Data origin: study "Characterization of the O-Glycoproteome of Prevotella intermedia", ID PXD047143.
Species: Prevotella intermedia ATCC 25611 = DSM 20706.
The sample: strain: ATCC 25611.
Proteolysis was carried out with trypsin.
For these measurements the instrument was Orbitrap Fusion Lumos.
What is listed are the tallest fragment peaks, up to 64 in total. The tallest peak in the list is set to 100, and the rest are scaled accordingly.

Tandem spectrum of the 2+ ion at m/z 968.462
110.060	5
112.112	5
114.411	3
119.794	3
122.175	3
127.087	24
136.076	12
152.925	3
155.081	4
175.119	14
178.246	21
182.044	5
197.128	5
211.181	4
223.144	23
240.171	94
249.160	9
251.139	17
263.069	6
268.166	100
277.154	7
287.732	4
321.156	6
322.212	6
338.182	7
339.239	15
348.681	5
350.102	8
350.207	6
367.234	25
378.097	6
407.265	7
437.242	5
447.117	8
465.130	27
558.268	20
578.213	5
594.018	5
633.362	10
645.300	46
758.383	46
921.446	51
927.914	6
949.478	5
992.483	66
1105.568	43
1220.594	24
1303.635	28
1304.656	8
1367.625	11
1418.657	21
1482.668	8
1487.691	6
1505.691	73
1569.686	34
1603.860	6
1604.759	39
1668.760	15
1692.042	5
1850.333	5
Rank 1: (+26.02)-QLVSDM(+15.99)DLAYLSGYYR 0.70; something else 0.30
Peak identities:
268.166: b2
240.171: a2
1505.691: y13-CH4SO
992.483: y8
921.446: y7
645.300: y5
758.383: y6
1105.568: y9
1604.759: y14-CH4SO
1569.686: y13
1303.635: y11-CH4SO
465.130: int. SDM(+15.99)D
367.234: b3
1220.594: y10
127.087: a1
1418.657: b13-NH3
558.268: y4
251.139: b2-NH3
339.239: a3
1668.760: y14
175.119: y1
136.076: immonium Y
1367.625: y11
249.160: int. YL-CO
350.102: int. SDM(+15.99)
1482.668: y12
277.154: int. YL
338.182: y2
350.207: b3-NH3
263.069: int. DM(+15.99)
378.097: int. DM(+15.99)D
321.156: y2-NH3
437.242: b4-NH3
155.081: b1